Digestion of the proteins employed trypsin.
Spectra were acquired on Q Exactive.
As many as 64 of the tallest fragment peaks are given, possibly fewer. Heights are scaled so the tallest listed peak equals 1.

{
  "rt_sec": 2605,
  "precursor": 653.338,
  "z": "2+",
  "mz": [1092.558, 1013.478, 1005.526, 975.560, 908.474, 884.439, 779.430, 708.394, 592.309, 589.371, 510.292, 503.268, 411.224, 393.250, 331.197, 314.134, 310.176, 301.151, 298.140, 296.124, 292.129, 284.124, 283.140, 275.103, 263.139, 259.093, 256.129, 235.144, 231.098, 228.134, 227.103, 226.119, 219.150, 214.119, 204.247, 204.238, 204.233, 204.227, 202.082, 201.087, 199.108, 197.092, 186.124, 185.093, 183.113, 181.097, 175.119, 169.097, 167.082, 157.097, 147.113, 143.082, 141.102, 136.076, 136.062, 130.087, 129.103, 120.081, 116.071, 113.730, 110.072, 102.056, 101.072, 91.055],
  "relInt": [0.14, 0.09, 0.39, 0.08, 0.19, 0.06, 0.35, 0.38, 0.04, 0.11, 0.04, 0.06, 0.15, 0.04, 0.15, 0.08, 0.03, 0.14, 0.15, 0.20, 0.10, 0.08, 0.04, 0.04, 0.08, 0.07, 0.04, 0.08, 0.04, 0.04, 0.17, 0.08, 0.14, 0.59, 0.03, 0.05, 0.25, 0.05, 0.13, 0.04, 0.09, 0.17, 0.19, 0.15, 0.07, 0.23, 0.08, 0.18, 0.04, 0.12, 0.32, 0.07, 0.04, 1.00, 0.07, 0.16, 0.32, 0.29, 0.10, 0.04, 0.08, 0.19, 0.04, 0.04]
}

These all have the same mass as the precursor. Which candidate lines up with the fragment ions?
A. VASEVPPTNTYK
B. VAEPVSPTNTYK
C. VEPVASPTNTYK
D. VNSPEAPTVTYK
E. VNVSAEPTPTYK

Choice D, VNSPEAPTVTYK. Series b and y, matched ions: 3 for A, 3 for B, 3 for C, 12 for D and 5 for E.

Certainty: very high
Identified fragments:
102.056 → E immonium
129.103 → y1-H2O+
130.087 → y1-NH3+
136.076 → Y immonium
141.102 → internal AP-CO
147.113 → y1+
157.097 → internal SP-CO
167.082 → internal SP-H2O
169.097 → internal AP
181.097 → internal PT-H2O
185.093 → internal SP
186.124 → a2+
197.092 → b2-NH3+
199.108 → internal PT
201.087 → internal EA
202.082 → internal NS
214.119 → b2+
227.103 → internal PE
283.140 → b3-H2O+
284.124 → b3-NH3+
296.124 → internal SPE-H2O
298.140 → internal PEA
301.151 → b3+
310.176 → y2+
314.134 → internal SPE
411.224 → y3+
503.268 → y9++
510.292 → y4+
708.394 → y6+
779.430 → y7+
908.474 → y8+
1005.526 → y9+
1092.558 → y10+